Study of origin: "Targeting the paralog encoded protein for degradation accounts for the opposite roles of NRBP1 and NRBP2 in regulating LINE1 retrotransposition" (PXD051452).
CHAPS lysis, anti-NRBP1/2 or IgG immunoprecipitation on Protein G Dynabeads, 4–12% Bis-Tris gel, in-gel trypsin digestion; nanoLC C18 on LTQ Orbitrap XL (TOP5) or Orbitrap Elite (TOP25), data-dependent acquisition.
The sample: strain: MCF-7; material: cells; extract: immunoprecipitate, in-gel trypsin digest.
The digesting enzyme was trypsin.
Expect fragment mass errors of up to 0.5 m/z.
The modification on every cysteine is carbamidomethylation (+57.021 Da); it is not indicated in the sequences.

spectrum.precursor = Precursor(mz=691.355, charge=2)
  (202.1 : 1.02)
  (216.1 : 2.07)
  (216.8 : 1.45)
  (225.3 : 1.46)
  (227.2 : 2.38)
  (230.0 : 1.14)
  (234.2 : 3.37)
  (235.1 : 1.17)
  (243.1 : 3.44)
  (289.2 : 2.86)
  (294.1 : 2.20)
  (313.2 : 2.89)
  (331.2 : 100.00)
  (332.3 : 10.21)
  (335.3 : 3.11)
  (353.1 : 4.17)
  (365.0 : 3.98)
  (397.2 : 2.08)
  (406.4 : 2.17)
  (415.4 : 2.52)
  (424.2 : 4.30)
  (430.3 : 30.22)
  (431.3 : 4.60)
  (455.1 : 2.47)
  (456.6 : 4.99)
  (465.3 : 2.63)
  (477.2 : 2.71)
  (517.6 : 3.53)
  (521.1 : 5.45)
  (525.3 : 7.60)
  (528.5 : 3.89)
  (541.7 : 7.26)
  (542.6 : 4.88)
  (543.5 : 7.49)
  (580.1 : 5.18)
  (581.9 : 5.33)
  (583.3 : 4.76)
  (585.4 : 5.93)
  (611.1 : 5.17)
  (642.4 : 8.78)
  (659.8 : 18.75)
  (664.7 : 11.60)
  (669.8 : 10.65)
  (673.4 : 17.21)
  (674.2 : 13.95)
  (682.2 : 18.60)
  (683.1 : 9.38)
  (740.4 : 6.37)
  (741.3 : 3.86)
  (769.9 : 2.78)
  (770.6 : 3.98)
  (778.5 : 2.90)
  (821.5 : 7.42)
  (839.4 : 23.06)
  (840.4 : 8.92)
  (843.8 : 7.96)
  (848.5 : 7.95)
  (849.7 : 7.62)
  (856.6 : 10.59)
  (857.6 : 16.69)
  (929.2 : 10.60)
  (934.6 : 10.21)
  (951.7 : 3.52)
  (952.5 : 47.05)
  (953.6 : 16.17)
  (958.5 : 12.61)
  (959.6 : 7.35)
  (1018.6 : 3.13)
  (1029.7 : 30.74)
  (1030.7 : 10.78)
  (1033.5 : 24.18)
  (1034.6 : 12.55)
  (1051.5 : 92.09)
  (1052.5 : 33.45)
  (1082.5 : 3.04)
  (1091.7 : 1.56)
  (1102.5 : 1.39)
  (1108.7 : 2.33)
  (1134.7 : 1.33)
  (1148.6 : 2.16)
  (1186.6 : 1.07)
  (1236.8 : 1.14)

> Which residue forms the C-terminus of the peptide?
Lysine [K].

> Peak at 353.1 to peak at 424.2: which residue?
Difference 71.1, in line with alanine (A) (residue mass 71.0).

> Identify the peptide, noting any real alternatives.
(ac)-YM(ox)ATSQVLVPSK [90%]

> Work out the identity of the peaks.
y_2-18 (216.1), y_2 (234.2), y_3-18 (313.2), y_3 (331.2), b_2 (353.1), b_3 (424.2), y_4 (430.3), y_4 isotope (431.3), y_5 (543.5), y_6 (642.4), p-18^2+ (682.2), b_6 (740.4), b_6 isotope (741.3), y_7 (770.6), b_7-18 (821.5), b_7 (839.4), b_7 isotope (840.4), y_8 (857.6), b_8-18 (934.6), b_8 (952.5), b_8 isotope (953.6), y_9 (958.5), y_9 isotope (959.6), y_10 (1029.7), y_10 isotope (1030.7), b_9-18 (1033.5), b_9-18 isotope (1034.6), b_9 (1051.5), b_9 isotope (1052.5), b_10 (1148.6)

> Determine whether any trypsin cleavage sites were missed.
Zero missed sites.

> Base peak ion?
m/z 331.2 = y_3; the last 3 residues (PSK), charge 1+.